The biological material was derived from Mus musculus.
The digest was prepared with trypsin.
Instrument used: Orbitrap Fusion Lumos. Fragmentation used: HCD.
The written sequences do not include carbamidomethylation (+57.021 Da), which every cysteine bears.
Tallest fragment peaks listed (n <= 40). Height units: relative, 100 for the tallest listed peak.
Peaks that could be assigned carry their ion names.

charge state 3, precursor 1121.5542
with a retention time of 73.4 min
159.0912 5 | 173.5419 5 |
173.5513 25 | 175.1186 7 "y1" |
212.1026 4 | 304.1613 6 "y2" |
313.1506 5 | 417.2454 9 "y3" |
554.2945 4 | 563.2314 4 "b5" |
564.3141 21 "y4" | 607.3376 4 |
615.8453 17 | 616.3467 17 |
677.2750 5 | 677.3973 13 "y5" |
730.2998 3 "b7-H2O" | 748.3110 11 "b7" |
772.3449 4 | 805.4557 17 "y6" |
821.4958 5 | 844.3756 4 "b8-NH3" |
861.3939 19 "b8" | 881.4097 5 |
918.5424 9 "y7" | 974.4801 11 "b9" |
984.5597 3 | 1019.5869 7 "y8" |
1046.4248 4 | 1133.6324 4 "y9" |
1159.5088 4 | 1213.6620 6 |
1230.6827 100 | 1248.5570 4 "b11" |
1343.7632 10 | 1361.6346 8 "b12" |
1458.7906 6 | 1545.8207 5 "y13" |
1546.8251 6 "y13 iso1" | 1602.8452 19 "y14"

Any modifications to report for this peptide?
No modifications to list.

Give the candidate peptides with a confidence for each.
- AISCMGQIICNLGDNLGPDLSNTLQIFLER [confident]